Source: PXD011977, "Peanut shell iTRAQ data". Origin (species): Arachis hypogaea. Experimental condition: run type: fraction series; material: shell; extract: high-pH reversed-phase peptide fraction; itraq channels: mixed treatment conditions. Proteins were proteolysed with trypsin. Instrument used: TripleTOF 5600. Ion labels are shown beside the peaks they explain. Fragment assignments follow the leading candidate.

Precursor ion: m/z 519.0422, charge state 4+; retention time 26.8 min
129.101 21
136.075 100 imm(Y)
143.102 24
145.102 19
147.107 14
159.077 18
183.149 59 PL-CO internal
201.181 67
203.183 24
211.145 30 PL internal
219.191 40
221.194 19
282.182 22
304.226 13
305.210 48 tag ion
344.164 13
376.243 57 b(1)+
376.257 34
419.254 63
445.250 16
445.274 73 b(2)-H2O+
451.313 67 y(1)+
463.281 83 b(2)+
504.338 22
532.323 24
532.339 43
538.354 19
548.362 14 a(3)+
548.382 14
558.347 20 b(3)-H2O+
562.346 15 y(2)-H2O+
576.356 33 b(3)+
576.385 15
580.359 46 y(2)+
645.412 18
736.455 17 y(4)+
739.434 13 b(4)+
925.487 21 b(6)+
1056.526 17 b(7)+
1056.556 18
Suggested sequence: [iTRAQ8plex]-ASIYN[Deamidated]AMPLAGVEK[iTRAQ8plex] - strong
Modified residues: an iTRAQ 8-plex tag on the N-terminus, deamidation on N5 and an iTRAQ 8-plex tag on K14 | Calculated mass: 2072.1437 Da | Precursor mass error: -1.9 ppm | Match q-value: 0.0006 | Organism: Arachis hypogaea | Stretches of unproven order: N5-A6, P8-A10, G11-V12